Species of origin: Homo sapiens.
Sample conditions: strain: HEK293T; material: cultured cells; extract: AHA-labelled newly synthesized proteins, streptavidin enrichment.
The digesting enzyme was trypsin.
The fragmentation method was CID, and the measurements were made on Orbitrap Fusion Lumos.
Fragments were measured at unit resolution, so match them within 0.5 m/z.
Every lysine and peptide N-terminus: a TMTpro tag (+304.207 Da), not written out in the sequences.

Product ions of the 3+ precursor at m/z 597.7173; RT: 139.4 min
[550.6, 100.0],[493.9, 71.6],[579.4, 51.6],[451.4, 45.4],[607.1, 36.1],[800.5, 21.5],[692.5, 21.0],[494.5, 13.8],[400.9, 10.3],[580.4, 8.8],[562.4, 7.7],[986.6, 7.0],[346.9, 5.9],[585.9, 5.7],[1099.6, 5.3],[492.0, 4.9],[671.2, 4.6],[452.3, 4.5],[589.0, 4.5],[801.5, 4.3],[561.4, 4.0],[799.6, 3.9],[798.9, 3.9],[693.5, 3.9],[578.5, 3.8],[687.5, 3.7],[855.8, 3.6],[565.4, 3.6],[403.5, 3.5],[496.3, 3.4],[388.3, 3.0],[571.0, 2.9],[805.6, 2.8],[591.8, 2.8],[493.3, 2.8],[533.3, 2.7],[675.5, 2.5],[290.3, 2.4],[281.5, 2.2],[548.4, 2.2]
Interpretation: PATLLWLIQK (confidence 99%)
Intensity explained: 87% | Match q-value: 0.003 | Source protein: Small subunit processome component 20 homolog (UTP20, O75691) | Location: 2616-2625 | Observed mass: 1790.130 Da | Order not shown by the fragments: P1-L4
Peak identities:
[550.6, 100.0] = b7++,[493.9, 71.6] = b6++,[579.4, 51.6] = y2,[451.4, 45.4] = y1,[607.1, 36.1] = b8++,[800.5, 21.5] = b5,[692.5, 21.0] = y3,[494.5, 13.8] = ?,[400.9, 10.3] = b5++,[580.4, 8.8] = y2 isotope,[562.4, 7.7] = y2-NH3,[986.6, 7.0] = b6,[346.9, 5.9] = y3++,[585.9, 5.7] = ?,[1099.6, 5.3] = b7,[492.0, 4.9] = ?,[671.2, 4.6] = b9++,[452.3, 4.5] = y1 isotope,[589.0, 4.5] = ?,[801.5, 4.3] = b5 isotope,[561.4, 4.0] = y2-H2O,[799.6, 3.9] = ?,[798.9, 3.9] = ?,[693.5, 3.9] = y3 isotope,[578.5, 3.8] = ?,[687.5, 3.7] = b4,[855.8, 3.6] = ?,[565.4, 3.6] = ?,[403.5, 3.5] = y4++,[496.3, 3.4] = y5++,[388.3, 3.0] = ?,[571.0, 2.9] = ?,[805.6, 2.8] = y4,[591.8, 2.8] = ?,[493.3, 2.8] = ?,[533.3, 2.7] = ?,[675.5, 2.5] = y3-NH3,[290.3, 2.4] = y2++,[281.5, 2.2] = ?,[548.4, 2.2] = ?